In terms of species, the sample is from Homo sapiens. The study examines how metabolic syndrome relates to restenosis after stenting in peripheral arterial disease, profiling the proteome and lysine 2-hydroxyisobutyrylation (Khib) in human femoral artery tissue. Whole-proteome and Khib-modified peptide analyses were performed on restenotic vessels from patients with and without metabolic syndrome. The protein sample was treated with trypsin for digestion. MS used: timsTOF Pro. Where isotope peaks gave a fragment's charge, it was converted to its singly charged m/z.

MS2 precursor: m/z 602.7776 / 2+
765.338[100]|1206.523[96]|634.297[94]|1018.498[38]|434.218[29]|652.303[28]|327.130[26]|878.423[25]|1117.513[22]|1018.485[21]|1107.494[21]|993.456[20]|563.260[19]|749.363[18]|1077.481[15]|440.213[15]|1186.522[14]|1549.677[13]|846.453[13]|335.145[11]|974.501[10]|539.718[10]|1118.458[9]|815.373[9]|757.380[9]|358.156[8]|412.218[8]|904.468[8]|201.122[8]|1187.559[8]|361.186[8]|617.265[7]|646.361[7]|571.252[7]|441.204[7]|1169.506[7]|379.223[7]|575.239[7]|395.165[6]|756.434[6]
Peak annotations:
434.218	y(3) +VC(cam)R
563.260	y(4) +E
634.297	y(5) +A
765.338	y(6) +M
878.423	y(7) +I
993.456	y(8) +D
1107.494	y(9) +N
327.130	b(3) +PND
440.213	b(4) +I
571.252	b(5) +M
617.265	y(5)-NH3
412.218	a(4)
Match: PNDIMAEVC(cam)R
Confidence: 0.99
Calculated monoisotopic mass: 1203.5376 Da; Error: +2.5 ppm; Matched intensity: 47%; Bonds covered: 7 of 9; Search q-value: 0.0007; Protein match: 5'-AMP-activated protein kinase catalytic subunit alpha-1 (PRKAA1, Q13131); Species: Homo sapiens; Order taken from the database: V8-R10